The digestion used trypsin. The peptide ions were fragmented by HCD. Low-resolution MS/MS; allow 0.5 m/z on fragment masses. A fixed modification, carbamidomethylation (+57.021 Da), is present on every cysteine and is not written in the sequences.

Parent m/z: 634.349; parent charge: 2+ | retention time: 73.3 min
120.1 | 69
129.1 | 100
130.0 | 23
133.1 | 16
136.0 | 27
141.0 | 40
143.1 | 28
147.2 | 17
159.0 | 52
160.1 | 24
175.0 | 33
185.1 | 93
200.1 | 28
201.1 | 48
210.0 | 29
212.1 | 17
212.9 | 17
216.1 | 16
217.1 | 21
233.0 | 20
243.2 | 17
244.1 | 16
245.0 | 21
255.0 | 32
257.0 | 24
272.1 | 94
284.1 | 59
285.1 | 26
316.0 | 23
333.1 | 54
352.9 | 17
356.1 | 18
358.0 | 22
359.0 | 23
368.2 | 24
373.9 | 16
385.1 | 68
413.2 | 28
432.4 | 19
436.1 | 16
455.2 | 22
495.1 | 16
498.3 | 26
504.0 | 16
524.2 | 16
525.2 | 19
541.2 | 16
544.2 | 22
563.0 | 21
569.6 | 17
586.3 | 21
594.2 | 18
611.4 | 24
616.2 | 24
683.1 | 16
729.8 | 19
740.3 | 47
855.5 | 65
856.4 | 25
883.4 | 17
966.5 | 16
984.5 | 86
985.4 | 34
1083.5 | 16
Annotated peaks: 175.0 [y1+ +R]; 272.1 [y2+ +P]; 385.1 [y3+ +L]; 498.3 [y4+ +L]; 611.4 [y5+ +L]; 740.3 [y6+ +E]; 855.5 [y7+ +D]; 984.5 [y8+ +E]; 1083.5 [y9+ +V]; 185.1 [b2+ +[Acetyl]-AA]; 284.1 [b3+ +V]; 413.2 [b4+ +E]; 883.4 [b8+]; 368.2 [y3-NH3+]; 966.5 [y8-H2O+]; 856.4 [y7+ 13C]; 985.4 [y8+ 13C]
First choice: [Acetyl]-AAVEDELLLPR
Estimated confidence: 0.99
Modifications: acetylation on the N-terminus
Elemental formula: C56H94N14O19
Monoisotopic mass: 1266.6820 Da
Bonds covered: 9 of 10
Neutral mass: 1266.683 Da